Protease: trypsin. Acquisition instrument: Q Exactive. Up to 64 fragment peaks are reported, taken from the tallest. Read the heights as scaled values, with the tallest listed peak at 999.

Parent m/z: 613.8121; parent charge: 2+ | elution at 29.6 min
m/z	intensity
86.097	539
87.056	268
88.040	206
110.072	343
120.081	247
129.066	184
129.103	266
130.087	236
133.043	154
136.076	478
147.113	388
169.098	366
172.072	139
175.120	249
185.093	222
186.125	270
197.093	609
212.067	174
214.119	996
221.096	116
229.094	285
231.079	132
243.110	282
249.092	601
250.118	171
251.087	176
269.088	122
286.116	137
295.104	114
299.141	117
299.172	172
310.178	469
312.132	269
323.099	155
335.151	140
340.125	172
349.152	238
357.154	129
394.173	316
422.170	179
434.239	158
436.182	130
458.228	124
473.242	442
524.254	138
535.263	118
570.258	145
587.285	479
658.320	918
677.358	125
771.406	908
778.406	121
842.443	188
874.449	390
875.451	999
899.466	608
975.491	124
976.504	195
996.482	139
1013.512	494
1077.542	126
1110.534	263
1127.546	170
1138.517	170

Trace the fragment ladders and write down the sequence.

Precursor m/z 613.8121, charge 2+, neutral mass 1225.610 Da.

Reading from the C-terminal end, the y series starts at water plus a proton (19.018):
y1 147.113: +128.095 = K
y2 310.178: +163.065 = Y
y3 473.242: +163.064 = Y
y4 587.285: +114.043 = N
y5 658.320: +71.035 = A
y6 771.406: +113.086 = L/I
y7 842.443: +71.037 = A
y8 899.466: +57.023 = G
y9 1013.512: +114.046 = N
y10 1127.546: +114.034 = N
Interval from the last y ion to the full peptide (MH+): 99.07 = V

The peptide VNNGALANYYK is the match, with a theoretical mass of 1225.609 Da. Caveat: nothing in these steps tells L from I.

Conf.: 99%
Ion assignments: 147.113 (y1) | 310.178 (y2) | 473.242 (y3) | 587.285 (y4) | 658.320 (y5) | 771.406 (y6) | 842.443 (y7) | 899.466 (y8) | 1013.512 (y9) | 1127.546 (y10) | 214.119 (b2) | 129.103 (y1-H2O) | 130.087 (y1-NH3) | 570.258 (y4-NH3) | 996.482 (y9-NH3) | 1110.534 (y10-NH3) | 197.093 (b2-NH3) | 186.125 (a2) | 129.066 (int. GA) | 172.072 (int. NG) | 229.094 (int. NN) | 243.110 (int. NGA) | 286.116 (int. NNG) | 299.172 (int. LAN) | 349.152 (int. ANY) | 357.154 (int. NNGA) | 86.097 (imm L/I) | 87.056 (imm N) | 136.076 (imm Y)